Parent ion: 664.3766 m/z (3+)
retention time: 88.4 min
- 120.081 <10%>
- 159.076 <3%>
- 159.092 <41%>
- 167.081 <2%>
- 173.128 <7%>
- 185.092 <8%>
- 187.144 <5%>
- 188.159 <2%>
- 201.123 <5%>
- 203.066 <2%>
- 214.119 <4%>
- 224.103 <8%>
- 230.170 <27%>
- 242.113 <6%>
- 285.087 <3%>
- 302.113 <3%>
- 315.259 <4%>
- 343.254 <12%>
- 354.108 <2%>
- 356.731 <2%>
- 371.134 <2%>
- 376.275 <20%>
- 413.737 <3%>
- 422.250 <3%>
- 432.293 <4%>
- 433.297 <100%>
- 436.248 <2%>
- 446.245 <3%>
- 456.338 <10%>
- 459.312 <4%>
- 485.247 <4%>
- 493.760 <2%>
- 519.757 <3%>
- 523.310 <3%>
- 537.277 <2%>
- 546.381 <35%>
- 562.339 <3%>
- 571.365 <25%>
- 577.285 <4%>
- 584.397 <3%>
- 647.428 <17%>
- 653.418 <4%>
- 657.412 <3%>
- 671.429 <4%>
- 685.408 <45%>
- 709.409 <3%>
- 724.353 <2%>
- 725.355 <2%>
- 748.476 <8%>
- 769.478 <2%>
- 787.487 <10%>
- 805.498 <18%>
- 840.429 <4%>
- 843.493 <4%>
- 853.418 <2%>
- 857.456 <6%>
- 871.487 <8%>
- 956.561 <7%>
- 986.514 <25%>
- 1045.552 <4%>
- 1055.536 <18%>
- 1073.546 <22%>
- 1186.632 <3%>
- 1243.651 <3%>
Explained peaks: 376.275 y1; 433.297 y2; 546.381 y3; 647.428 y4; 748.476 y5; 805.498 y6; 343.254 b1; 456.338 b2; 571.365 b3; 685.408 b4; 871.487 b5; 986.514 b6; 1073.546 b7; 1186.632 b8; 1243.651 b9; 787.487 y6-H2O; 1055.536 b7-H2O; 315.259 a1; 657.412 a4; 843.493 a5; 1045.552 a7; 159.076 internal GT; 173.128 internal SL-CO; 201.123 internal SL; 203.066 internal DS; 302.113 internal WD; 159.092 immonium W; 230.170 cleaved tag
Sequences that fit: {"[+229.1629]-LLDNWDSLGTTLGK[+229.1629]": 0.99}
Mods: a TMT 6/10/11-plex tag on the N-terminus and a TMT 6/10/11-plex tag on K14
Molecular formula: C84[13C]8H149N19[15N]2O27
Error: -3.1 ppm
Bond coverage: 13 of 13
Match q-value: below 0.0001
Species: Equus caballus
Measured neutral mass: 1990.108 Da
Residues whose order the peaks leave open: none
Probably mixed in: [+229.1629]-TDMFQTVDLFEGK[+229.1629] [z=3] - 446.245 b2; 562.339 y3; 577.285 b3; 709.409 y4; 724.353 b4

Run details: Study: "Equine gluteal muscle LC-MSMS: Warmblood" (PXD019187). Taxon: Equus caballus. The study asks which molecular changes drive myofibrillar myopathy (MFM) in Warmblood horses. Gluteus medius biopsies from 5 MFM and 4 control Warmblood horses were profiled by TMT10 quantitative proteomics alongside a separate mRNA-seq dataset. Experimental condition: strain: Warmblood; material: gluteus medius muscle; mixed groups: myofibrillar myopathy and control horses in one TMT10 set; extract: RIPA buffer protein extract, tryptic peptides. Protease: trypsin. The peptides were measured on Q Exactive HF.